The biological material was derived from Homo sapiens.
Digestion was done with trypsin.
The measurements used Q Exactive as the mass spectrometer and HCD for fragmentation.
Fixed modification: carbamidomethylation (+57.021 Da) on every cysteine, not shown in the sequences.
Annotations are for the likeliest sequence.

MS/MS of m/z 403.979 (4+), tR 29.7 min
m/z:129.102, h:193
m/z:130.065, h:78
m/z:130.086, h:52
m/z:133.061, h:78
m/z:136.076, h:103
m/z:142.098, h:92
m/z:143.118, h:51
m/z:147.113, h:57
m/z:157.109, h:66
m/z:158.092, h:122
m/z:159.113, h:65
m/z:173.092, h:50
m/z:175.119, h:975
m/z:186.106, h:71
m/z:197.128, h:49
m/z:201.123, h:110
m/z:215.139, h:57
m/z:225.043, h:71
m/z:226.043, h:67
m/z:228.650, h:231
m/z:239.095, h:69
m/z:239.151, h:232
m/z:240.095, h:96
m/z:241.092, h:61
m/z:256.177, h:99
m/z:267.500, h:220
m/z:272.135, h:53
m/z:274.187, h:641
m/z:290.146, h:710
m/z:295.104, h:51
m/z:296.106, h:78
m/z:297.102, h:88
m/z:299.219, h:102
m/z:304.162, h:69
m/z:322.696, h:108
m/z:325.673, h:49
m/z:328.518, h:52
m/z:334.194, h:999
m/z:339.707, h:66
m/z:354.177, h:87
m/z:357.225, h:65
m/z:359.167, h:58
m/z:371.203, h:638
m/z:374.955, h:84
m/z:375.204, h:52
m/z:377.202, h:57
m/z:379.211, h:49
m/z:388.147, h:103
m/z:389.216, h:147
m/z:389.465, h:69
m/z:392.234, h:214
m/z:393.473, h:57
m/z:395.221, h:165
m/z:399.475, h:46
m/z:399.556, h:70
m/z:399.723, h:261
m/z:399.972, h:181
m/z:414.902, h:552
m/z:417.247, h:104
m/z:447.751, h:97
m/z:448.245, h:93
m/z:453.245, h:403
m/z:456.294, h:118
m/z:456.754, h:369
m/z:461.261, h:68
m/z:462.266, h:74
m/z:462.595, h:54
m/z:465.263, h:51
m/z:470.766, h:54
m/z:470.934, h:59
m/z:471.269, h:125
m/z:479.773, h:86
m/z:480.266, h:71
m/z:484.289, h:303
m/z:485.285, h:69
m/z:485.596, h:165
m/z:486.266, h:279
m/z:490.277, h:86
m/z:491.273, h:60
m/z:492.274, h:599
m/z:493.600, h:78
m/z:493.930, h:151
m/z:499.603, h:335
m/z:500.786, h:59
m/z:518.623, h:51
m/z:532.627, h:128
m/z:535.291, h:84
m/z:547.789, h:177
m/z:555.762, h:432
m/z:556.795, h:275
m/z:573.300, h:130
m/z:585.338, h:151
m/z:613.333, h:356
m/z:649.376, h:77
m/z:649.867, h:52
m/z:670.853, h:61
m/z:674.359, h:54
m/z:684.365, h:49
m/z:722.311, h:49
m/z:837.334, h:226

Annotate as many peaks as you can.
m/z 157.109: y1-H2O
m/z 158.092: y1-NH3
m/z 175.119: y1
m/z 186.106: b3 2+
m/z 239.151: b2-NH3
m/z 256.177: b2
m/z 267.500: y6 3+
m/z 272.135: internal RD
m/z 304.162: y2
m/z 322.696: y5 2+
m/z 334.194: y8 3+
m/z 354.177: b3-NH3
m/z 371.203: b3
m/z 379.211: y12 4+
m/z 392.234: y6-NH3 2+
m/z 399.475: precursor-H2O 4+
m/z 399.556: b10 3+
m/z 399.723: precursor-NH3 4+
m/z 399.972: precursor-NH3 4+ 13C
m/z 414.902: y10 3+
m/z 417.247: y3
m/z 453.245: y11 3+
m/z 456.294: a4
m/z 456.754: y7-NH3 2+
m/z 465.263: y7 2+
m/z 480.266: b12 3+
m/z 484.289: b4
m/z 492.274: y8-NH3 2+
m/z 500.786: y8 2+
m/z 556.795: y9-NH3 2+
m/z 585.338: a5
m/z 613.333: b5
m/z 670.853: y11-NH3 2+
m/z 684.365: b6

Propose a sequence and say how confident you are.
VRDLEAERARLER, 99%